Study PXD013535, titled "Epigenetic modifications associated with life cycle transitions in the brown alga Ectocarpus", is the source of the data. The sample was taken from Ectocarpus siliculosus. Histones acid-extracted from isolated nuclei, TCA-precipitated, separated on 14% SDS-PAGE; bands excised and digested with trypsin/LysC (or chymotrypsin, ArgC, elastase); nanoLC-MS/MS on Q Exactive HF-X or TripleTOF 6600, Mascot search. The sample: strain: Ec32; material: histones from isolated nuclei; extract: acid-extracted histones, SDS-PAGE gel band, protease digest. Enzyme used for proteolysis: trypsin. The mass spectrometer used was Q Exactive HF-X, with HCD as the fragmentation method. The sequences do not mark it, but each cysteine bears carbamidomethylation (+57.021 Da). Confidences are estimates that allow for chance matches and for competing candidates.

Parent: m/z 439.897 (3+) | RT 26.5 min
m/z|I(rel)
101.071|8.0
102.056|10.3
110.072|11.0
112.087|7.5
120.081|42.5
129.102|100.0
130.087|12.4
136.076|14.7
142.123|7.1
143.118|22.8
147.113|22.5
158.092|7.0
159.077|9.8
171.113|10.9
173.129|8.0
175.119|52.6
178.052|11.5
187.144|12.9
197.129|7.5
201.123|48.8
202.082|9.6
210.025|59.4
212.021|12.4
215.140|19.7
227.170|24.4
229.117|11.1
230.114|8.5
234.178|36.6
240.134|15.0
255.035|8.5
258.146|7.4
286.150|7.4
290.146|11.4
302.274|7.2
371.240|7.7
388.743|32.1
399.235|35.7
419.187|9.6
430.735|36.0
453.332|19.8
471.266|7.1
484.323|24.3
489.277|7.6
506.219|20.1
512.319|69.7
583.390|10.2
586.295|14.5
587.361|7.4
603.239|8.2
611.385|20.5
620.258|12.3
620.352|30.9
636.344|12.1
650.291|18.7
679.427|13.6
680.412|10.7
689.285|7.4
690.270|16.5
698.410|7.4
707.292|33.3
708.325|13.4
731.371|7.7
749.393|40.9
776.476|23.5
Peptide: RELIVSNSEDR
Confidence in the match: 99%
Close rivals: n/a
Calculated mass: 1316.6684 Da; Bonds covered: 9 of 10; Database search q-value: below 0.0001; Source protein: Coatomer subunit alpha (CPC23, D8LL95); Position in protein: 264-274; Species: Ectocarpus siliculosus
Marked peaks: 175.119 = y1; 290.146 = y2; 419.187 = y3; 506.219 = y4; 620.258 = y5; 707.292 = y6; 286.150 = b2; 399.235 = b3; 512.319 = b4; 611.385 = b5; 698.410 = b6; 158.092 = y1-NH3; 603.239 = y5-NH3; 689.285 = y6-H2O; 690.270 = y6-NH3; 680.412 = b6-H2O; 371.240 = a3; 484.323 = a4; 583.390 = a5; 102.056 = E immonium; 112.087 = R-NH3 immonium